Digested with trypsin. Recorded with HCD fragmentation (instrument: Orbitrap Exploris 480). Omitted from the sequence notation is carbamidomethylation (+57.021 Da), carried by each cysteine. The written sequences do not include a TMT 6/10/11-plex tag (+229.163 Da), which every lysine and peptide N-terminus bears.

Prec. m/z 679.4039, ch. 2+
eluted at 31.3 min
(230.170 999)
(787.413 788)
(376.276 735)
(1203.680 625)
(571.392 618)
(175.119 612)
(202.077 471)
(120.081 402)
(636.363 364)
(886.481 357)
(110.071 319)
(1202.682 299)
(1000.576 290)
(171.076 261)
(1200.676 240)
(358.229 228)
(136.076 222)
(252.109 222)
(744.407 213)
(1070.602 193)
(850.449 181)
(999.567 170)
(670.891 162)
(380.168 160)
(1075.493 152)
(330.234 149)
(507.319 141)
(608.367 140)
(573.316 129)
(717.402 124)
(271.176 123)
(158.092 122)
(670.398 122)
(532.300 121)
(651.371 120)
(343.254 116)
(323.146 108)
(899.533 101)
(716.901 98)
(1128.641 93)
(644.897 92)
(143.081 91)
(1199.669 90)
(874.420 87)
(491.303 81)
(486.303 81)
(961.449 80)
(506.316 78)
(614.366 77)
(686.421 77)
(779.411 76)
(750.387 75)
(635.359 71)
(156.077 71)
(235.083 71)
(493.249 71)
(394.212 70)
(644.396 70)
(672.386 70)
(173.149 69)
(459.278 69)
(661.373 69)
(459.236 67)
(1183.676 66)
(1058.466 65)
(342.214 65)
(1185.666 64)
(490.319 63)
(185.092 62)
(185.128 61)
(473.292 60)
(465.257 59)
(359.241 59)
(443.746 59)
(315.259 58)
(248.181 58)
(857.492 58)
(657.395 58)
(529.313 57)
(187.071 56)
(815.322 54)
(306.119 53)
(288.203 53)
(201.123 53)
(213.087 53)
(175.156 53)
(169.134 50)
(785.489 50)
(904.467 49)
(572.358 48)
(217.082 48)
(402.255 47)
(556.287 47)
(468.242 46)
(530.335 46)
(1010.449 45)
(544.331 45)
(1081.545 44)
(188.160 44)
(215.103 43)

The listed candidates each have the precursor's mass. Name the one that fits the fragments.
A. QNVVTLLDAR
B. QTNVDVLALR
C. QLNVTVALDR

Candidate B, QTNVDVLALR.

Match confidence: confident
What each peak is:
- y1-NH3, 158.092
- y1, 175.119
- tag ion, 230.170
- y2-NH3, 271.176
- y2, 288.203
- a1, 330.234
- y3-NH3, 342.214
- b1, 358.229
- y3, 359.241
- b2, 459.278
- b3-NH3, 556.287
- y5, 571.392
- b3, 573.316
- a4, 644.396
- prec-H2O^2, 670.398
- prec-NH3^2, 670.891
- b4, 672.386
- y6, 686.421
- y7, 785.489
- b5, 787.413
- b6, 886.481
- y8, 899.533
- b7, 999.567
- y9, 1000.576
- b8, 1070.602
- b9, 1183.676